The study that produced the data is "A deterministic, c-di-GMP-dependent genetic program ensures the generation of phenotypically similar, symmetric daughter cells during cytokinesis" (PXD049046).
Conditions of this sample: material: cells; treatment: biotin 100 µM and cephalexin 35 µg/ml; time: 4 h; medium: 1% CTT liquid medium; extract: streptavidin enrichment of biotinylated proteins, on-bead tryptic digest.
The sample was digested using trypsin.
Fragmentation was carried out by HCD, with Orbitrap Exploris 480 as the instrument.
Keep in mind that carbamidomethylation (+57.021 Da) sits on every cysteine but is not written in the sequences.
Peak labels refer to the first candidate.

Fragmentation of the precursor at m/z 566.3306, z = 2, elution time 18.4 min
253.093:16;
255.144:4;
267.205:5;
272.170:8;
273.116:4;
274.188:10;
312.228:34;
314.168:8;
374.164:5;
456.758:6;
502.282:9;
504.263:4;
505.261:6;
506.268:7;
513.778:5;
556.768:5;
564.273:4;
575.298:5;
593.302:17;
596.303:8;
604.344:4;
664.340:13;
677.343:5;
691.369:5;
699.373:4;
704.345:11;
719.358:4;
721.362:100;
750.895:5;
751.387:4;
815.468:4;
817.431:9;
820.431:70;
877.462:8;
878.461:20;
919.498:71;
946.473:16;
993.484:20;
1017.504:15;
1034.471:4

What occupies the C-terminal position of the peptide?
That is arginine (R).

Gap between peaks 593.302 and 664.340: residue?
The two peaks differ by 71.038; this matches alanine (A), residue mass 71.037.

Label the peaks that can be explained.
272.170 y2 | 506.268 y4 | 593.302 y5 | 664.340 y6 | 721.362 y7 | 820.431 y8 | 919.498 y9 | 312.228 b3 | 255.144 y2-NH3 | 575.298 y5-H2O

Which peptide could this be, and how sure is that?
VIVVGASAYPR, probability 0.99
Probably mixed in: IAEIEADLEK (2+, m/z 565.80): 314.168 b3 | 504.263 y4 | 704.345 y6 | 817.431 y7 | 946.473 y8 | 1017.504 y9